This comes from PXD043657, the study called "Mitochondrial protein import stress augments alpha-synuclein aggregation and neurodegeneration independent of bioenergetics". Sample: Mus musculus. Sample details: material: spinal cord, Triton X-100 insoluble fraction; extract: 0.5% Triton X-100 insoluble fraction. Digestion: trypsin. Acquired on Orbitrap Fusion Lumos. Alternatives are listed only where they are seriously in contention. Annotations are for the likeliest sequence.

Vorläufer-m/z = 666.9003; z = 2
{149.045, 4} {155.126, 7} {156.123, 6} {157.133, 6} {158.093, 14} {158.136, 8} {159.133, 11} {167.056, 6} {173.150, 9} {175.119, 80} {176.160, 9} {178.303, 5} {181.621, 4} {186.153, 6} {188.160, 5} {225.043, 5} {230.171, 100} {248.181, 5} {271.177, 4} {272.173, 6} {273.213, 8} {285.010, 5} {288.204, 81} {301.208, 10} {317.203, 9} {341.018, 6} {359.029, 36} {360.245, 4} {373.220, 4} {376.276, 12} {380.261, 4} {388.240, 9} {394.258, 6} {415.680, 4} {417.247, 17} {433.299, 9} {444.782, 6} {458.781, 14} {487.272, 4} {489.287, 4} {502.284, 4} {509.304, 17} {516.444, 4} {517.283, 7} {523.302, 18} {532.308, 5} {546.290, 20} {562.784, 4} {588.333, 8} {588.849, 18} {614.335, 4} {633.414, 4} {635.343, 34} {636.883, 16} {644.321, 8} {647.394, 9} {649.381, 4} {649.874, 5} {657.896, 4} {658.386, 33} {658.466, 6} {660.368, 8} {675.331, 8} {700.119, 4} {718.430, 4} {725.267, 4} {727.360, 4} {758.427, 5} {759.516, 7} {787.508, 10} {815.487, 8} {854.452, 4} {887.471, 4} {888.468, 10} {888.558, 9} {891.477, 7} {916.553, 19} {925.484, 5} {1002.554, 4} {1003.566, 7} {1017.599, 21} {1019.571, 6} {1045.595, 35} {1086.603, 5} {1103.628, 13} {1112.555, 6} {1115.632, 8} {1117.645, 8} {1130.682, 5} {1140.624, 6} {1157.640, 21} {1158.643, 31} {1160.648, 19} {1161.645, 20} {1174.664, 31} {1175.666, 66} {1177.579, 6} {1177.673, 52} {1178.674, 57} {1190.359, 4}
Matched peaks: y1 +R 175.119; y2 +L 288.204; y3 +E 417.247; y4 +E 546.290; y5 +E 675.331; b1 +(+229.16)-A 301.208; b2 +K(+229.16) 658.466; b3 +E 787.508; b4 +E 916.553; b4^2+ 458.781; b5 +E 1045.595; b5^2+ 523.302; y1-NH3 158.093; y2-NH3 271.177; a1 273.213; a3 759.516; a4 888.558; a5 1017.599; parent-H2O^2+ 657.896; parent-NH3^2+ 658.386; cleaved tag 230.171
Ranking:
1) (+229.16)-AK(+229.16)EEELR (prob. 99%)
Precursor error: +3.4 ppm
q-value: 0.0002
Observed mass: 1331.786 Da